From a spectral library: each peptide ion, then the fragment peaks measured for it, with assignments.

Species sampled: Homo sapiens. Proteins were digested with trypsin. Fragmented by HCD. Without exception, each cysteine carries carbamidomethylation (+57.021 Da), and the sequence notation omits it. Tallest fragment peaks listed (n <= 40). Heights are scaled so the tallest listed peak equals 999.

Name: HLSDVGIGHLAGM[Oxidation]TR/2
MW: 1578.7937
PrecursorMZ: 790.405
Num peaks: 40
110.072 370 imm. H
178.134 196
223.156 606 a2
251.151 999 b2
290.162 172
416.227 92 y4-CH4SO
435.201 62 b4-H2O
453.211 313 b4
480.224 87 y4
487.264 133 y5-CH4SO
524.285 136 a5
551.262 129 y5
552.278 203 b5
600.349 97 y6-CH4SO
609.304 113 b6
664.346 96 y6
665.338 111 y13++
689.878 56
694.389 84 a7
722.385 147 b7
737.406 122 y7-CH4SO
749.403 168
758.407 381 p-CH4SO++
779.405 77 b8
781.403 89 p-H2O++
794.429 425 y8-CH4SO
801.405 79 y7
858.428 285 y8
907.508 82 y9-CH4SO
916.463 59 b9
964.536 457 y10-CH4SO
1028.532 220 y10
1063.604 288 y11-CH4SO
1127.601 134 y11
1178.629 106 y12-CH4SO
1242.633 65 y12
1247.652 59
1265.665 611 y13-CH4SO
1329.664 296 y13
1378.747 64 y14-CH4SO
Posterior probability: 0.99

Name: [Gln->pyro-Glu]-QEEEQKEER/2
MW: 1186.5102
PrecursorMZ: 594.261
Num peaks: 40
120.080 495
129.102 372
145.097 158
147.112 220
165.102 231
173.092 382
175.118 478 y1
213.086 203 a2
239.150 157
240.097 150
240.133 280 int(KE-H2O)
241.081 641 b2
257.160 453 int(QK)
258.144 766 int(KE)
259.091 242 int(EE)
275.139 144
275.171 576
276.133 873
304.161 794 y2
320.159 488
336.176 190 y5-H2O++
336.667 203 y5-NH3++
337.186 352
370.123 364 b3
387.202 224
400.697 265 y6-H2O++
422.238 999
433.202 737 y3
443.234 309
448.218 177
465.218 166 y7-H2O++
493.275 183
561.297 828 y4
577.296 168
585.255 182 p-H2O++
585.750 255 p-NH3++
672.329 237 y5-NH3
689.356 546 y5
815.381 147
818.397 287 y6
Posterior probability: 0.99

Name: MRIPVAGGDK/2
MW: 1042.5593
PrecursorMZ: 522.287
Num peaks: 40
84.045 105
84.081 716 imm. K-NH3
86.097 402 imm. L/I
87.056 96
104.053 153 imm. M
110.071 720
129.102 999 y1-H2O
130.086 605 y1-NH3
147.113 907 y1
150.038 82
166.061 111
191.436 82
237.135 234
262.141 294 y2
271.122 635 b2-NH3
273.118 87
288.148 405 b2
319.161 151 y3
351.178 117
355.845 81
374.681 117
376.181 504 y4
401.233 280 b3
444.266 88
447.220 490 y5
513.283 158 p-H2O++
513.777 126 p-NH3++
515.696 88
569.359 354 a5
597.356 503 b5
615.284 86
640.397 115 a6
643.342 572 y7
668.393 632 b6
725.420 260 b7
756.428 284 y8
782.434 424 b8
825.477 120
897.456 634 b9
915.475 87
Posterior probability: 0.99